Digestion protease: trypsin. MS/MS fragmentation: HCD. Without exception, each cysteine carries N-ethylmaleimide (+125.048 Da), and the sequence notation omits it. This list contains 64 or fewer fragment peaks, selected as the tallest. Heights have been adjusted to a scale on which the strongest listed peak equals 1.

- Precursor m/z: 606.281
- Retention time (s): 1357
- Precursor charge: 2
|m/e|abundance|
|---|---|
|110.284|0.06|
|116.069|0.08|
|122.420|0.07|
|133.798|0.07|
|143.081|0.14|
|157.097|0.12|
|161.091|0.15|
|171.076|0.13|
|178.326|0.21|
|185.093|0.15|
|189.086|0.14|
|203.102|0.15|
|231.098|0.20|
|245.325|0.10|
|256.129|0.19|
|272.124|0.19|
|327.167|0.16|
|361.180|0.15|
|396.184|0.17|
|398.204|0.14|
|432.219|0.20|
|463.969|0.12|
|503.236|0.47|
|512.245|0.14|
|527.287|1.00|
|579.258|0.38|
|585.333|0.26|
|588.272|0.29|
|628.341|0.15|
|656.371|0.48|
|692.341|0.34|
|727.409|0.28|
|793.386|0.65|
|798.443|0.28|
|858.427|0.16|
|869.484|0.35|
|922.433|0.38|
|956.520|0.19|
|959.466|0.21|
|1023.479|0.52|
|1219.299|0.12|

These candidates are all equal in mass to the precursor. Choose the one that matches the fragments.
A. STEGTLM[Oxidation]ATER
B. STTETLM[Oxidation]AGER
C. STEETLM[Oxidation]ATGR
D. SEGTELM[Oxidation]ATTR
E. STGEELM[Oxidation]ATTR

Choose B, STTETLM[Oxidation]AGER. b and y ions matched in the spectrum: 3 for A, 9 for B, 3 for C, 0 for D and 3 for E.

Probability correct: 99%
Ion assignments: a(2) at 161.091; b(2)-H2O at 171.076; b(2) at 189.086; b(3)-H2O at 272.124; y(3) at 361.180; y(4) at 432.219; y(9)-H2O++ at 503.236; y(9)++ at 512.245; y(5) at 579.258; y(6)-CH4SO at 628.341; y(6) at 692.341; y(7) at 793.386; y(8)-CH4SO at 858.427; y(8) at 922.433; y(9) at 1023.479